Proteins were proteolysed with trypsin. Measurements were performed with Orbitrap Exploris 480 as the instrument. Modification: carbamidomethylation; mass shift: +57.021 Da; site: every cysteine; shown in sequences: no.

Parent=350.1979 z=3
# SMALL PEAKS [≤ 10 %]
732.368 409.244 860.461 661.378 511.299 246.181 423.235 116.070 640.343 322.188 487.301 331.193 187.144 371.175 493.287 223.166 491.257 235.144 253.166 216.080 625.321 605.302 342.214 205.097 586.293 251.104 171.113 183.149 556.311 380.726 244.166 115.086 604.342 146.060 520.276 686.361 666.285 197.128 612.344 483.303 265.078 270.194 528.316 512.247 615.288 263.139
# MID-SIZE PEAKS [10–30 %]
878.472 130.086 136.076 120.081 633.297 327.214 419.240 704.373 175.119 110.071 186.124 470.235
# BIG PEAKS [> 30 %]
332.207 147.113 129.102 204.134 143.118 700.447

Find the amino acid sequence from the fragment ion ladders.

The precursor ion (m/z 350.1979, charge 3+) has a neutral mass of 1047.572 Da.

y ladder, starting at 19.018 for water plus a proton, read from the C-terminus:
y1 147.113: +128.095 = K
y2 246.181: +99.068 = V
y3 409.244: +163.063 = Y
y5 625.321: +216.077 = a gap that fits D + T, or E + S (order open)
y7 878.472: +253.151 = a gap that fits P + R (order open)
Intact peptide (MH+) less the final y ion: 170.11 = a gap that fits A + V, or G + L/I (order open)

The b series is read from the N-terminus and starts from a proton (1.007):
b2 171.113: +170.106 = a gap that fits A + V, or G + L/I (order open)
b3 327.214: +156.101 = R
b5 511.299: +184.085 = a gap that fits P + S (order open)
b6 640.343: +129.044 = E
Mass difference, last b ion to MH+ minus H2O: 390.23 = an unresolved gap

b 327.214 plus y 625.321 differs from the neutral mass plus two protons by 97.05 = P
b 511.299 plus y 625.321 differs from the neutral mass plus two protons by 87.03 = S

Sequence with mass gaps: {170.106}RPSEYVK.

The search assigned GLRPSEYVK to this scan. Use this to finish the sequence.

The gap of 170.106 is GL, calculated 170.106.
Peptide mass: 1047.571 Da (calculated).

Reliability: 99%
Annotation: 129.10 = y1-H2O, 130.09 = y1-NH3, 136.08 = imm(Y), 143.12 = a2, 147.11 = y1, 171.11 = b2, 246.18 = y2, 327.21 = b3, 331.19 = y8(3+), 409.24 = y3, 470.24 = int RPSE, 483.30 = a5, 493.29 = b5-H2O, 511.30 = b5, 520.28 = y4-H2O, 612.34 = a6, 625.32 = y5, 640.34 = b6, 860.46 = y7-H2O, 878.47 = y7